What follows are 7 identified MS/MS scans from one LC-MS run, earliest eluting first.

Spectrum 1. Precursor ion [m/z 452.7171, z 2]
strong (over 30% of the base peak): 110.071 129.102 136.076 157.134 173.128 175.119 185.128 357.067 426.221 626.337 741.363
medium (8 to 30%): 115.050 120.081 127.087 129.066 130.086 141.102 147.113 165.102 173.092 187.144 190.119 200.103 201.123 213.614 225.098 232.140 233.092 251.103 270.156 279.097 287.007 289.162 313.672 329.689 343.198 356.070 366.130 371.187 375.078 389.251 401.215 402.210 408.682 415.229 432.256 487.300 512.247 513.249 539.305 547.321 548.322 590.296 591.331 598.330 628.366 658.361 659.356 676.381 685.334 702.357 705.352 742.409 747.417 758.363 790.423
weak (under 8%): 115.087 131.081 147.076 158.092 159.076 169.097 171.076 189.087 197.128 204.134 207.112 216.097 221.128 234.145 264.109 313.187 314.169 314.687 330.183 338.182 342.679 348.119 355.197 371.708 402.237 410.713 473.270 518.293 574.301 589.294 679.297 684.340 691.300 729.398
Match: YDSLHNR
Assignment confidence: firm
Next best: none close
Monoisotopic mass: 903.4199 Da
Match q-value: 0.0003
Neutral mass: 903.420 Da
Interpreted peaks:
175.119  y1 +R
289.162  y2 +N
426.221  y3 +H
539.305  y4 +L
270.156  y4^2
626.337  y5 +S
313.672  y5^2
741.363  y6 +D
371.187  y6^2
279.097  b2 +YD
366.130  b3 +S
158.092  y1-NH3
348.119  b3-H2O
251.103  a2
338.182  int(SLH)
110.071  immonium H
136.076  immonium Y

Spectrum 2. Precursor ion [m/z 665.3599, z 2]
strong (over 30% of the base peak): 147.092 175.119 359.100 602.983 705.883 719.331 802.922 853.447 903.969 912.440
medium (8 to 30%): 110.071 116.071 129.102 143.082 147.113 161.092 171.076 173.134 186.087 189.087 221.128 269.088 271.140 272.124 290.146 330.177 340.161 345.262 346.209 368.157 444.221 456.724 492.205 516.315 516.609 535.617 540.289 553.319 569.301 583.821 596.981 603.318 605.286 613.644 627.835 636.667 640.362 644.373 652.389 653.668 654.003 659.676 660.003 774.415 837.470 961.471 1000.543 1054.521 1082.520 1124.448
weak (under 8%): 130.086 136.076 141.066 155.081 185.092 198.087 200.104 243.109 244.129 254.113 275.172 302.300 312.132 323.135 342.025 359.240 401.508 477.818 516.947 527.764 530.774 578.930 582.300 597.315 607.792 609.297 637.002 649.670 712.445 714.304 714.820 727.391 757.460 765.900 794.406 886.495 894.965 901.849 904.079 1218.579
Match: SK[GG]NELQGIAQK
Assignment confidence: good
Next best: none close
Monoisotopic mass: 1328.7048 Da
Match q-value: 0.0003
Neutral mass: 1328.705 Da
Interpreted peaks:
147.113  y1 +K
275.172  y2 +Q
346.209  y3 +A
516.315  y5 +GI
644.373  y6 +Q
757.460  y7 +L
886.495  y8 +E
1000.543  y9 +N
330.177  b2 +SK[GG]
444.221  b3 +N
129.102  y1-H2O
130.086  y1-NH3

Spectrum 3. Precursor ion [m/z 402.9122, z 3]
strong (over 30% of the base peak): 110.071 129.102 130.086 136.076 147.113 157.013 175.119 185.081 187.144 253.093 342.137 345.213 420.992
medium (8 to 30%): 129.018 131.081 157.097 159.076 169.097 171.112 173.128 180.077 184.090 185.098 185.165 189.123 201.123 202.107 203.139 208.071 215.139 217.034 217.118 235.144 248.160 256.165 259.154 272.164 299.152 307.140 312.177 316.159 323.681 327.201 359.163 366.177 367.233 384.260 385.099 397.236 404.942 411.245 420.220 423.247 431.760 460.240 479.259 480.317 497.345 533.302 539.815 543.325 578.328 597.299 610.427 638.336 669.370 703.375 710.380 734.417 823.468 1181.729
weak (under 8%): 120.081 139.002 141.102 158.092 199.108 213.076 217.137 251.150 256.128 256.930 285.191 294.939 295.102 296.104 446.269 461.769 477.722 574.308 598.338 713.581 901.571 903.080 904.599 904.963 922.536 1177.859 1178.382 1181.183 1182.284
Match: KGVVLLHDPTK
Assignment confidence: firm
Next best: none close
Monoisotopic mass: 1205.7132 Da
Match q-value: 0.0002
Neutral mass: 1205.715 Da
Interpreted peaks:
147.113  y1 +K
248.160  y2 +T
345.213  y3 +P
460.240  y4 +D
597.299  y5 +H
299.152  y5^2
710.380  y6 +L
823.468  y7 +L
922.536  y8 +V
461.769  y8^2
539.815  y10^2 +GV
285.191  b3 +KGV
384.260  b4 +V
497.345  b5 +L
610.427  b6 +L
431.760  b8^2 +HD
129.102  y1-H2O
130.086  y1-NH3
327.201  y3-H2O
169.097  b2-NH3
367.233  b4-NH3
480.317  b5-NH3
423.247  b8-NH3^2
397.236  precursor-NH3^3
256.165  int(GVV)
366.177  int(LHD)
479.259  int(LLHD)
110.071  immonium H

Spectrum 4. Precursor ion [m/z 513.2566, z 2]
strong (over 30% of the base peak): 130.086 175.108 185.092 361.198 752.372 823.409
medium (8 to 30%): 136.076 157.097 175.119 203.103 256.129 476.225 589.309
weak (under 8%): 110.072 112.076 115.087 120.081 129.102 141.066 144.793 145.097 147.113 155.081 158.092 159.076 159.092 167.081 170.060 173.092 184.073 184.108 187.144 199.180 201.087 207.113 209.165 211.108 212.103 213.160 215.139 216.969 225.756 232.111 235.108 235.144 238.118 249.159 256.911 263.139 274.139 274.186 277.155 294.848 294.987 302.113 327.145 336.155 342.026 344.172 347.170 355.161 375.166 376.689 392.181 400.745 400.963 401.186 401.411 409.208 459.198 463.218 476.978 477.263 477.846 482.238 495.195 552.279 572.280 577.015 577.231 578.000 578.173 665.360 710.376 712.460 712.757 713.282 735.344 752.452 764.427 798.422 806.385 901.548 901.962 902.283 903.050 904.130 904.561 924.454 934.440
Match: TTAYLDWR
Assignment confidence: firm
Next best: none close
Monoisotopic mass: 1024.4978 Da
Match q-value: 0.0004
Neutral mass: 1024.499 Da
Interpreted peaks:
175.119  y1 +R
361.198  y2 +W
476.225  y3 +D
589.309  y4 +L
752.372  y5 +Y
376.689  y5^2
823.409  y6 +A
924.454  y7 +T
203.103  b2 +TT
274.139  b3 +A
158.092  y1-NH3
344.172  y2-NH3
459.198  y3-NH3
572.280  y4-NH3
735.344  y5-NH3
806.385  y6-NH3
185.092  b2-H2O
256.129  b3-H2O
175.108  a2
145.097  int(TA-CO)
155.081  int(TA-H2O)
173.092  int(TA)
207.113  int(AY-CO)
235.108  int(AY)
249.159  int(YL-CO)
277.155  int(YL)
302.113  int(DW)
336.155  int(TAY)
392.181  int(YLD)
463.218  int(AYLD)
136.076  immonium Y
159.092  immonium W

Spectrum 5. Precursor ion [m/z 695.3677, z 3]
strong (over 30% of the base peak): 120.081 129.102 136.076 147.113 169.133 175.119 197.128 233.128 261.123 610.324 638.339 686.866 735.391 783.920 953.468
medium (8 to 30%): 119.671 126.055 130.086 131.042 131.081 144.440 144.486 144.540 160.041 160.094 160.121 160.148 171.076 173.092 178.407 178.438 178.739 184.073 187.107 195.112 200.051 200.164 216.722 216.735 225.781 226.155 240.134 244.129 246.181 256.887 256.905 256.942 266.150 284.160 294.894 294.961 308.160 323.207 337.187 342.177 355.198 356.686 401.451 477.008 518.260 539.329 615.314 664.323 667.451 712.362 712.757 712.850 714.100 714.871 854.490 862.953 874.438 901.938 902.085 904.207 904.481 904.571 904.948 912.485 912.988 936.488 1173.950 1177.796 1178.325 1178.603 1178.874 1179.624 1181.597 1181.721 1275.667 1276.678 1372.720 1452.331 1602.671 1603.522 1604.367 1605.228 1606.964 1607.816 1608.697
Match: YPVSAPPPPPKPDQFGYVK
Assignment confidence: firm
Next best: none close
Monoisotopic mass: 2083.0779 Da
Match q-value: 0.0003
Neutral mass: 2083.081 Da
Interpreted peaks:
147.113  y1 +K
246.181  y2 +V
953.468  y8
1275.667  y11 +PPK
638.339  y11^2
1372.720  y12 +P
686.866  y12^2
735.391  y13^2 +P
783.920  y14^2 +P
862.953  y16^2 +SA
912.485  y17^2 +V
261.123  b2 +YP
518.260  b5 +VSA
615.314  b6 +P
712.362  b7 +P
129.102  y1-H2O
130.086  y1-NH3
342.177  b3-H2O
233.128  a2
266.150  int(APP)
284.160  int(PVS)
323.207  int(PPK)
355.198  int(PVSA)
120.081  immonium F
136.076  immonium Y
912.988  y17^2 iso1
1276.678  y11 iso1

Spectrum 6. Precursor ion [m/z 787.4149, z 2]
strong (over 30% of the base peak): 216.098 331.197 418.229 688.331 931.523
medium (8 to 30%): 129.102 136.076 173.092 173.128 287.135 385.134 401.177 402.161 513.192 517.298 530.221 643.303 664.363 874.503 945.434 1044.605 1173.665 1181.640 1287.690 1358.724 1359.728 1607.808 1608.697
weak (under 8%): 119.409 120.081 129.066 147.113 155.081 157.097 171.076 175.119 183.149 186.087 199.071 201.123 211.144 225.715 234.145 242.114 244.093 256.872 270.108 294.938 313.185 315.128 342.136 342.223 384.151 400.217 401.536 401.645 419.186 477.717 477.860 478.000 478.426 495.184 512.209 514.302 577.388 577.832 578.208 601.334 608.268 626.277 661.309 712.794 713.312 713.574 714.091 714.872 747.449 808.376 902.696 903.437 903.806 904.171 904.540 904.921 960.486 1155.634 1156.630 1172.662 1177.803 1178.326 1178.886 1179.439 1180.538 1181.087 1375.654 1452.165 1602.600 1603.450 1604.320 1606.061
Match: TNADQIGPLFVSPSK
Assignment confidence: firm
Next best: none close
Monoisotopic mass: 1572.8148 Da
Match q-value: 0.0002
Neutral mass: 1572.815 Da
Interpreted peaks:
147.113  y1 +K
234.145  y2 +S
331.197  y3 +P
418.229  y4 +S
517.298  y5 +V
664.363  y6 +F
874.503  y8 +PL
931.523  y9 +G
1044.605  y10 +I
1172.662  y11 +Q
1287.690  y12 +D
1358.724  y13 +A
216.098  b2 +TN
287.135  b3 +A
402.161  b4 +D
530.221  b5 +Q
643.303  b6 +I
129.102  y1-H2O
313.185  y3-H2O
400.217  y4-H2O
1155.634  y11-NH3
577.832  y11-H2O^2
199.071  b2-NH3
270.108  b3-NH3
384.151  b4-H2O
385.134  b4-NH3
512.209  b5-H2O
513.192  b5-NH3
626.277  b6-NH3
155.081  int(GP)
183.149  int(PL-CO)
186.087  int(NA)
211.144  int(PL)
244.093  int(DQ)
315.128  int(ADQ)
120.081  immonium F
1156.630  y11-NH3 iso1
1359.728  y13 iso1

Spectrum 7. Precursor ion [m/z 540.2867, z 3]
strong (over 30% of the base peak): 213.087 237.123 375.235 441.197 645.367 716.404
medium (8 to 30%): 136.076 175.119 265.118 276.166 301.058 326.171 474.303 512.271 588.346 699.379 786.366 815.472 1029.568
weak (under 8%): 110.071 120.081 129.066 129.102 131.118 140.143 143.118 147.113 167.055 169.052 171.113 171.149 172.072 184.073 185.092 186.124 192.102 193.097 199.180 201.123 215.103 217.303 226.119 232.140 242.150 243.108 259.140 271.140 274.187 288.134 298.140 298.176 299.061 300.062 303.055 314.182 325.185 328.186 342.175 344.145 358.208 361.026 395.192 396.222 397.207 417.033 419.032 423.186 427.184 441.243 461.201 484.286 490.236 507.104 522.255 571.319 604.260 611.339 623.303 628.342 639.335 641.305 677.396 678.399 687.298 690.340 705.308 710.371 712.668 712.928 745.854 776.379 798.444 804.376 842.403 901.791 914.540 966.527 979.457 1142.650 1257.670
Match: TYPDIDVVAGNVVTR
Assignment confidence: firm
Next best: none close
Monoisotopic mass: 1617.8362 Da
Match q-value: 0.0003
Neutral mass: 1617.838 Da
Interpreted peaks:
175.119  y1 +R
276.166  y2 +T
375.235  y3 +V
474.303  y4 +V
588.346  y5 +N
645.367  y6 +G
716.404  y7 +A
815.472  y8 +V
914.540  y9 +V
1029.568  y10 +D
1142.650  y11 +I
1257.670  y12 +D
265.118  b2 +TY
705.308  b6
804.376  b7 +V
259.140  y2-NH3
358.208  y3-NH3
571.319  y5-NH3
628.342  y6-NH3
314.182  y6-H2O^2
699.379  y7-NH3
798.444  y8-NH3
687.298  b6-H2O
786.366  b7-H2O
237.123  a2
776.379  a7
129.066  int(AG)
143.118  int(VA-CO)
171.113  int(VA)
172.072  int(GN)
185.092  int(PD-CO)
201.123  int(VT)
213.087  int(PD)
215.103  int(DV)
243.108  int(AGN)
271.140  int(GNV)
326.171  int(PDI)
328.186  int(IDV)
342.175  int(VAGN)
344.145  int(DID)
441.197  int(PDID)
639.335  int(PDIDVV)
136.076  immonium Y

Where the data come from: Organism: Phaffia rhodozyma. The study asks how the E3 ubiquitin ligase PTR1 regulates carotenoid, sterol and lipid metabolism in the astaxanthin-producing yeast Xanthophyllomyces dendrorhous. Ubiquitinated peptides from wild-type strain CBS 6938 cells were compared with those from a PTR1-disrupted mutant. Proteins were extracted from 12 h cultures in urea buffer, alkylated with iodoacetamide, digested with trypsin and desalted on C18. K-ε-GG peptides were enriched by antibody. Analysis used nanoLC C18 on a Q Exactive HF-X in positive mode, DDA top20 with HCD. The sample: strain: CBS 6938; material: cells; time: 12 h culture; extract: K-ε-GG ubiquitin remnant peptide enrichment. The peptides come from proteins digested with trypsin. The instrument was Q Exactive HF-X, and the fragmentation method was HCD.